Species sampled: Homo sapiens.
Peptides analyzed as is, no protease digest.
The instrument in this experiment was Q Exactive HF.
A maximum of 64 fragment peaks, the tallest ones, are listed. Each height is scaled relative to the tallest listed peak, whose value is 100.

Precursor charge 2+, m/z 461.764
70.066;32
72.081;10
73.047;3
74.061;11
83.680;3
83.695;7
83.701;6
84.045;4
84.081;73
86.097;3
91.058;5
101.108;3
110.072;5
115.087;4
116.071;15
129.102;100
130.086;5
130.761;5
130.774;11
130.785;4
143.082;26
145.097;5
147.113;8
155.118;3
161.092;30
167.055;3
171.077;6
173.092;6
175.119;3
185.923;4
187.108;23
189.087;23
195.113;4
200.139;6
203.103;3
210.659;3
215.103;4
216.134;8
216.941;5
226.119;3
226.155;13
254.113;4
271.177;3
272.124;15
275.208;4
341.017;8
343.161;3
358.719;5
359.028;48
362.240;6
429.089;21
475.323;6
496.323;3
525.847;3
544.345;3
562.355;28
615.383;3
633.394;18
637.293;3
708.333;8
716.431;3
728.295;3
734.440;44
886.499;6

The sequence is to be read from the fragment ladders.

The uncharged mass of the precursor at m/z 461.764 (2+) is 921.513 Da.

y series, read from the C-terminus, beginning at water plus a proton (19.018):
y1 147.113: +128.095 = K
y2 275.208: +128.095 = K
y3 362.240: +87.032 = S
y4 475.323: +113.083 = L/I
y5 562.355: +87.032 = S
y6 633.394: +71.039 = A
y7 734.440: +101.046 = T
Gap between the last y ion and the whole peptide (MH+): 188.08 = maybe G + M, or S + T; order not shown

What the steps support is <gap 188.08>TASLSKK; they leave the rest open. Read L as L or I.

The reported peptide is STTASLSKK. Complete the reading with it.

ST weighs 188.080, for the gap of 188.08.
Total: 921.513 Da calculated, 921.513 Da from the precursor.

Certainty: 99%
Fragment assignments: y1 = 147.113 | y2 = 275.208 | y3 = 362.240 | y4 = 475.323 | y5 = 562.355 | y6 = 633.394 | y7 = 734.440 | b2 = 189.087 | y1-H2O = 129.102 | y1-NH3 = 130.086 | y5-H2O = 544.345 | y6-H2O = 615.383 | y7-H2O = 716.431 | y7-H2O(2+) = 358.719 | b2-H2O = 171.077 | b3-H2O = 272.124 | b4-H2O = 343.161 | a2 = 161.092 | immonium T = 74.061 | immonium K-NH3 = 84.081 | immonium L/I = 86.097 | immonium K = 101.108